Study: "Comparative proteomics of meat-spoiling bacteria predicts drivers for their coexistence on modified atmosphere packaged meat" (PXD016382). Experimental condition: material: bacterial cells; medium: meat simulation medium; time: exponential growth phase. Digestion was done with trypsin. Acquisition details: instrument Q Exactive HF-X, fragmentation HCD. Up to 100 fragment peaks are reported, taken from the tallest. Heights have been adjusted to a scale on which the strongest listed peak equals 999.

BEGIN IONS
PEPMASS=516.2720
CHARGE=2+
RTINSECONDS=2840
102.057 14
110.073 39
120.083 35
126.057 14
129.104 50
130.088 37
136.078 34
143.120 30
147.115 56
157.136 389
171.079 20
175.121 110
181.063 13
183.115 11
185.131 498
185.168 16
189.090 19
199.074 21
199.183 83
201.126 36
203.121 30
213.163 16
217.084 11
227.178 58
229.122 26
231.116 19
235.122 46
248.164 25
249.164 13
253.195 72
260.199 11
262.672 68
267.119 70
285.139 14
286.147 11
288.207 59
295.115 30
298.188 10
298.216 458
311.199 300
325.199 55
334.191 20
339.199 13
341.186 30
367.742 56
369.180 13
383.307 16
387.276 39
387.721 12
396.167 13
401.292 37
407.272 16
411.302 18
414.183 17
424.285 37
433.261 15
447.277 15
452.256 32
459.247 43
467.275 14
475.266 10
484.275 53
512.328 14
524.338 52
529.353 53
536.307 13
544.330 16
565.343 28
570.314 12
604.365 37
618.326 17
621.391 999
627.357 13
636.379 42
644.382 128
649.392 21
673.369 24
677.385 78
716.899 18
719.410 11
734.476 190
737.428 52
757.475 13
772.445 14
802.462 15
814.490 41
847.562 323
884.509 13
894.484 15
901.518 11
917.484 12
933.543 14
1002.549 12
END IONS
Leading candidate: M[+15.9949]FTALGFTK
Confidence in the match: strong
Mods: oxidation on M1; Theoretical neutral mass: 1030.5158 Da; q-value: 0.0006; From protein: Aspartate--tRNA(Asp/Asn) ligase (aspS, A0AAW9K0X2); Protein's organism: Carnobacterium maltaromaticum; Order taken from the database: M1-F2, G6-F7
Peak labels: F immonium at 120.083 | y1-H2O at 129.104 | y1-NH3 at 130.088 | y1 at 147.115 | b2-CH4SO at 231.116 | y2 at 248.164 | a2 at 267.119 | b2 at 295.115 | b3 at 396.167 | y4 at 452.256 | parent-CH4SO²⁺ at 484.275 | y5 at 565.343 | y6 at 636.379 | y7 at 737.428
Probably mixed in: ESGLDQLIR (2+, m/z 515.79): y1 at 175.121 | b2 at 217.084 | y2 at 288.207 | y3 at 401.292 | y4 at 529.353 | y5 at 644.382 | y7 at 814.490 | y8 at 901.518